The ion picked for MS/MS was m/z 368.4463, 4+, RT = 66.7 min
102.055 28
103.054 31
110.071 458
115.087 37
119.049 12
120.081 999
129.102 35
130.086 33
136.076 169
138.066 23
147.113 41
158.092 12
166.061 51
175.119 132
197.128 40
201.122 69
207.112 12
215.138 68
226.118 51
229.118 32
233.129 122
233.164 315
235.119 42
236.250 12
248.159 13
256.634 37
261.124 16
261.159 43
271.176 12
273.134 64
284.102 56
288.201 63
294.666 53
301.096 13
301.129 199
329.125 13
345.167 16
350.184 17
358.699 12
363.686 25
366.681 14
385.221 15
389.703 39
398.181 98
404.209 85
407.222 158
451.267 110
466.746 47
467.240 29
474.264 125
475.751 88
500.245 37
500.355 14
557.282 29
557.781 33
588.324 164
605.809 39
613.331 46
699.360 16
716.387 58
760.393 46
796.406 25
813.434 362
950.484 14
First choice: LFPYHPQHYLR
Confidence in the match: near certain, 99%
Modified residues: none
Elemental formula: C72H99N19O15
Precursor error: -0.5 ppm
Explained intensity: 79%
Cleavages seen: 9 of 10
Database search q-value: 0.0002
Observed mass: 1469.756 Da
Peak identities:
110.071 immonium H
120.081 immonium F
136.076 immonium Y
158.092 y1-NH3
175.119 y1
226.118 int(PQ)
233.129 int(PY-CO)
233.164 a2
235.119 int(HP)
261.124 int(PY)
261.159 b2
271.176 y2-NH3
273.134 int(YH-CO)
288.201 y2
294.666 y4^2
301.129 int(YH)
350.184 y5-NH3^2
358.699 y5^2
398.181 int(PYH)
404.209 y9^3
407.222 y6^2
451.267 y3
467.240 y7-NH3^2
475.751 y7^2
557.282 y8^2
557.781 y8^2 isotope
588.324 y4
605.809 y9^2
699.360 y5-NH3
716.387 y5
796.406 y6-NH3
813.434 y6

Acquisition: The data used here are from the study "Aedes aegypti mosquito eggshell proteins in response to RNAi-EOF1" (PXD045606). Species: Aedes aegypti aegypti. Eggshells enriched by Dounce homogenization and filtration, extracted in 6 M guanidine HCl, ethanol precipitated, run 1 cm into SDS-PAGE gel, in-gel trypsin/LysC digestion, Q Exactive Plus nanoESI LC-MS/MS. Sample conditions: material: eggshell from mature ovarian follicles; extract: 6 M guanidine hydrochloride extraction, gel band; time: 4 days after blood meal. The protease here was trypsin. Which instrument? Q Exactive Plus.